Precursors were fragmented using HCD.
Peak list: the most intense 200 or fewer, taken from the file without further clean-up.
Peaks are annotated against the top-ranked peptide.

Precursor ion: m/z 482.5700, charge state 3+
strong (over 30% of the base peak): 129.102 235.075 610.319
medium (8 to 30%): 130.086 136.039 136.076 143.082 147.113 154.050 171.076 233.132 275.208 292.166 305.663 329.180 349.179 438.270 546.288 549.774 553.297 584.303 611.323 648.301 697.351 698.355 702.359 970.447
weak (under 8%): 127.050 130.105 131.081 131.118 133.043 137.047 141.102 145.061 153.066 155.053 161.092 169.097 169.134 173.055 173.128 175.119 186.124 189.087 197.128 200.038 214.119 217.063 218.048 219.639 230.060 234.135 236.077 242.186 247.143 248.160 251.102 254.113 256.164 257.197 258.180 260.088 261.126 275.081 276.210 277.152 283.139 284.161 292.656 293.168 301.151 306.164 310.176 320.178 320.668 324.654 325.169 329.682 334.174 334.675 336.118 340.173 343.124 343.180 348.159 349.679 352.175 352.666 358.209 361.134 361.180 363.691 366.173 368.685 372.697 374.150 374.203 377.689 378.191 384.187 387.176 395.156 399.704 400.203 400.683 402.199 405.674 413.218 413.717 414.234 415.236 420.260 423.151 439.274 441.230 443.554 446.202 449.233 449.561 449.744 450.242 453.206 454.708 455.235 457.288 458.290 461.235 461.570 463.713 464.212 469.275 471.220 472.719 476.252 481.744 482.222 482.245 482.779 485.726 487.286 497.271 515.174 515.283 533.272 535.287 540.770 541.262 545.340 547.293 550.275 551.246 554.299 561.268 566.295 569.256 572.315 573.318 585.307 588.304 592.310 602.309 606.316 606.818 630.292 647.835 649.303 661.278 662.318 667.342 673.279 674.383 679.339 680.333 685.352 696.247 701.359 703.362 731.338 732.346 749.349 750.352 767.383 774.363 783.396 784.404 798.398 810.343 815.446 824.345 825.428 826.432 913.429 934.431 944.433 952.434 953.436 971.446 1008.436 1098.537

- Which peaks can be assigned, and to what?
  * 147.113 = y1
* 275.208 = y2
* 438.270 = y3
* 219.639 = y3++
* 553.297 = y4
* 277.152 = y4++
* 610.319 = y5
* 305.663 = y5++
* 697.351 = y6
* 349.179 = y6++
* 798.398 = y7
* 399.704 = y7++
* 913.429 = y8
* 970.447 = y9
* 485.726 = y9++
* 1098.537 = y10
* 549.774 = y10++
* 606.316 = y11++
* 235.075 = b2
* 348.159 = b3
* 476.252 = b4
* 533.272 = b5
* 648.301 = b6
* 324.654 = b6++
* 749.349 = b7
* 1008.436 = b10
* 129.102 = y1-H2O
* 130.086 = y1-NH3
* 257.197 = y2-H2O
* 258.180 = y2-NH3
* 420.260 = y3-H2O
* 535.287 = y4-H2O
* 592.310 = y5-H2O
* 679.339 = y6-H2O
* 340.173 = y6-H2O++
* 952.434 = y9-H2O
* 540.770 = y10-H2O++
* 541.262 = y10-NH3++
* 171.076 = b2-CH4SO
* 217.063 = b2-H2O
* 284.161 = b3-CH4SO
* 469.275 = b5-CH4SO
* 584.303 = b6-CH4SO
* 630.292 = b6-H2O
* 685.352 = b7-CH4SO
* 731.338 = b7-H2O
* 366.173 = b7-H2O++
* 944.433 = b10-CH4SO
* 461.235 = prec-CH4SO+++
* 127.050 = int SG-H2O
* 145.061 = int SG
* 161.092 = int TS-CO
* 173.055 = int GD
* 186.124 = int KG
* 189.087 = int TS
* 233.132 = int M(ox)I-CO
* 242.186 = int IK
* 260.088 = int SGD
* 261.126 = int M(ox)I
* 292.166 = int YK
* 301.151 = int KGD
* 336.118 = int GDY
* 361.134 = int GDTS
* 402.199 = int KGDT
* 414.234 = int IKGD
* 423.151 = int SGDY
* 464.212 = int GDYK
* 136.076 = immonium Y
* 130.105 = y1-H2O 13C
* 234.135 = int M(ox)I-CO 13C
* 236.077 = b2 13C
* 276.210 = y2 13C
* 293.168 = int YK 13C
* 306.164 = y5++ 13C
* 349.679 = y6++ 13C
* 400.203 = y7++ 13C
* 415.236 = int IKGD 13C
* 439.274 = y3 13C
* 461.570 = prec-CH4SO+++ 13C
* 550.275 = y10++ 13C
* 554.299 = y4 13C
* 585.307 = b6-CH4SO 13C
* 606.818 = y11++ 13C
* 611.323 = y5 13C
* 649.303 = b6 13C
* 698.355 = y6 13C
* 732.346 = b7-H2O 13C
* 750.352 = b7 13C
* 953.436 = y9-H2O 13C
* 971.446 = y9 13C

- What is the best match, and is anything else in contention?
  1) SM(ox)IKGDTSGDYKK, 0.99

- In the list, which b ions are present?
  b2, b3, b4, b5, b6, b7 and b10.